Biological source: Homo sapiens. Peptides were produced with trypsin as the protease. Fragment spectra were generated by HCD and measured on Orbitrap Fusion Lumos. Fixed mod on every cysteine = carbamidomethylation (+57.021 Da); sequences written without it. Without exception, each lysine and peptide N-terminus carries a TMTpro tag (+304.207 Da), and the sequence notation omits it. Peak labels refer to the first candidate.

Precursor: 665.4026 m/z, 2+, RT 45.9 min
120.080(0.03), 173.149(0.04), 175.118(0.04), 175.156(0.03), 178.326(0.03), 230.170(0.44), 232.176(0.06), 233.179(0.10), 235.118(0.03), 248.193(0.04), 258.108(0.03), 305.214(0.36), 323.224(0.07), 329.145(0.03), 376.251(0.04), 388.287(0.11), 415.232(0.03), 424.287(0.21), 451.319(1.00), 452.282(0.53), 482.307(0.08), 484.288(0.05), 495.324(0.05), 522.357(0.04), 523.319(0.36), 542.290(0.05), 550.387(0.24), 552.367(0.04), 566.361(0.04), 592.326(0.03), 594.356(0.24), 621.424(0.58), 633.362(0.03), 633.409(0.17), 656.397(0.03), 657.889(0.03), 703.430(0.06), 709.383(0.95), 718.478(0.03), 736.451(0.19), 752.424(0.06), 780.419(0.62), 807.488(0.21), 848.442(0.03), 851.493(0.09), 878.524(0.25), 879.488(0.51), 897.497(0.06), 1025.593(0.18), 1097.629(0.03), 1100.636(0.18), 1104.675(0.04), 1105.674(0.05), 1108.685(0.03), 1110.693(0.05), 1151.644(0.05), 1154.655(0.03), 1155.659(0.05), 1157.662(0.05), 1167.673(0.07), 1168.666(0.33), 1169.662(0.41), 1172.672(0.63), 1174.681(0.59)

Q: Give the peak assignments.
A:
120.08	imm(F)
258.11	int. AAD
305.21	cleaved tag
329.15	int. AADA
424.29	a1
451.32	y1
452.28	b1
495.32	a2
523.32	b2
550.39	y2
566.36	a3
594.36	b3
621.42	y3
656.40	parent-H2O++
709.38	b4
736.45	y4
752.42	a5
780.42	b5
807.49	y5
851.49	a6
878.52	y6
879.49	b6

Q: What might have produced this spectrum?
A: FAADAVK [0.99]